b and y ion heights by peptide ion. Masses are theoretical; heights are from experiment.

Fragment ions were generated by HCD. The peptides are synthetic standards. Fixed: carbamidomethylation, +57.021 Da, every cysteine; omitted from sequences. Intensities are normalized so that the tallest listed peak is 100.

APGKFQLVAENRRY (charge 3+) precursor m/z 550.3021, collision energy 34
169.097   9 b2
226.119   2 b3
354.214   1 b4
501.282   1 b5
510.783   2 y8++
521.290   7 b10++
574.812   26 y9++
648.346   74 y10++
712.394   22 y11++
740.905   100 y12++
789.431   18 y13++

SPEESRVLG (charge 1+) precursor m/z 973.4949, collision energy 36
185.092   35 b2
314.135   51 b3
443.177   57 b4
444.293   9 y4
530.209   18 b5
531.325   100 y5
660.367   49 y6
686.310   71 b6
785.379   15 b7
789.410   8 y7
886.463   9 y8
898.463   10 b8

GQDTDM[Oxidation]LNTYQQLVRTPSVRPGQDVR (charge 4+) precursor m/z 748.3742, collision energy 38
175.119   17 y1
186.087   11 b2
274.187   100 y2
301.114   4 b3
555.804   1 y10++
606.328   2 y11++
667.033   2 y17+++
671.347   7 y6
700.715   2 y18+++
738.729   5 y19+++
776.424   3 y20+++

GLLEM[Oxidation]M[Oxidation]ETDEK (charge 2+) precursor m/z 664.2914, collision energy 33
147.113   62 y1
171.113   100 b2
276.155   91 y2
284.197   49 b3
384.658   4 y6++
391.182   51 y3
413.239   10 b4
458.175   26 y7++
492.230   65 y4
522.697   13 y8++
560.275   5 b5
579.239   46 y9++
621.273   41 y5
635.781   11 y10++
768.308   57 y6
836.353   3 b7
915.343   85 y7
937.401   2 b8
1044.386   88 y8
1157.470   36 y9

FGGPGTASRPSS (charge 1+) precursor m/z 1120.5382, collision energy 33
193.082   2 y2
205.097   2 b2
262.119   5 b3
290.135   32 y3
359.171   3 b4
416.193   9 b5
446.236   12 y4
517.241   13 b6
533.268   13 y5
588.278   16 b7
604.305   14 y6
675.310   7 b8
705.353   4 y7
762.374   2 y8
831.411   100 b9
859.427   14 y9
916.448   12 y10
928.464   2 b10
973.470   6 y11
1015.496   20 b11

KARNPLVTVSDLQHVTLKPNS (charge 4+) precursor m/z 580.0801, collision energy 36
106.050   20 y1
200.139   2 b2
220.093   8 y2
235.645   3 b4++
284.172   19 b5++
317.146   100 y3
340.714   86 b6++
356.240   2 b3
390.248   49 b7++
440.772   15 b8++
445.241   19 y4
448.253   16 y8++
470.283   12 b4
479.928   1 y13+++
490.306   4 b9++
513.611   2 y14+++
520.627   3 b14+++
558.325   5 y5
567.336   2 b5
568.825   8 y10++
587.332   2 b16+++
591.336   15 b11++
626.338   7 y11++
647.878   6 b12++
659.372   21 y6
669.854   27 y12++
680.420   13 b6
711.907   4 b13++
719.388   13 y13++
730.406   3 y20+++
758.441   11 y7
769.912   23 y14++
779.489   10 b7
819.446   9 y15++
895.500   9 y8
924.515   2 y17++
1023.558   3 y9